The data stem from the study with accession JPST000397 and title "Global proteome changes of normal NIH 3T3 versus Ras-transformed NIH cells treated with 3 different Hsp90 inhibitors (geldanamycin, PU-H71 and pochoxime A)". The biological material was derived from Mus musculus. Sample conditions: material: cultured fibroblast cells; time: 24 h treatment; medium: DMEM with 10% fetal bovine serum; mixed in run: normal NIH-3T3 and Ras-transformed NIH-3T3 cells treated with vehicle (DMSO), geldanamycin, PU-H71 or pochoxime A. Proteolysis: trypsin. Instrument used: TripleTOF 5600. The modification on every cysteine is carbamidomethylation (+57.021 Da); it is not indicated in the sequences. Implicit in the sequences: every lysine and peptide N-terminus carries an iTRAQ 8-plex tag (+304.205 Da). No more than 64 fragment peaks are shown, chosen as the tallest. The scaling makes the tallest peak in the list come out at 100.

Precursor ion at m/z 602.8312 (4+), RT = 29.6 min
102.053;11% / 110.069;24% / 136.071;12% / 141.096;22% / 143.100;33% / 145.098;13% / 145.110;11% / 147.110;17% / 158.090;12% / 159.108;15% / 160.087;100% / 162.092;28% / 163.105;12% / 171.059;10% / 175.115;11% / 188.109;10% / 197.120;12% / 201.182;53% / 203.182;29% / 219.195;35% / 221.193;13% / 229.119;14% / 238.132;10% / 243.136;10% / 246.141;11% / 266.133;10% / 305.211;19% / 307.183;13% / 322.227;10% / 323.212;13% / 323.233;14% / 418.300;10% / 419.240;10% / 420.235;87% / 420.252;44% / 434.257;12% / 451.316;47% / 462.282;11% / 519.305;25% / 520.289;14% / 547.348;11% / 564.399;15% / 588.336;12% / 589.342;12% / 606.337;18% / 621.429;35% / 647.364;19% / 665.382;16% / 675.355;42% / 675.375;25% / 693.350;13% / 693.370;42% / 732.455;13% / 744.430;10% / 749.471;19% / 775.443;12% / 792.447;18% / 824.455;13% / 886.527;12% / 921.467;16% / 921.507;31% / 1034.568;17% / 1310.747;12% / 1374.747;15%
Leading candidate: DVSSVELLM(ox)NNHQGIK (confidence 0.99)
PTMs: oxidation on M9
Calculated mass: 2407.2991 Da
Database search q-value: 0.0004
Species: Mus musculus
Neutral mass: 2407.296 Da
Explained peaks: 451.316: y1, 564.399: y2, 621.429: y3, 749.471: y4, 886.527: y5, 1374.747: y9, 744.430: y10++, 420.235: b1, 519.305: b2, 606.337: b3, 693.370: b4, 792.447: b5, 921.467: b6, 1034.568: b7, 732.455: y4-NH3, 1310.747: y9-CH4SO, 588.336: b3-H2O, 675.355: b4-H2O, 102.053: imm. E, 110.069: imm. H, 305.211: whole tag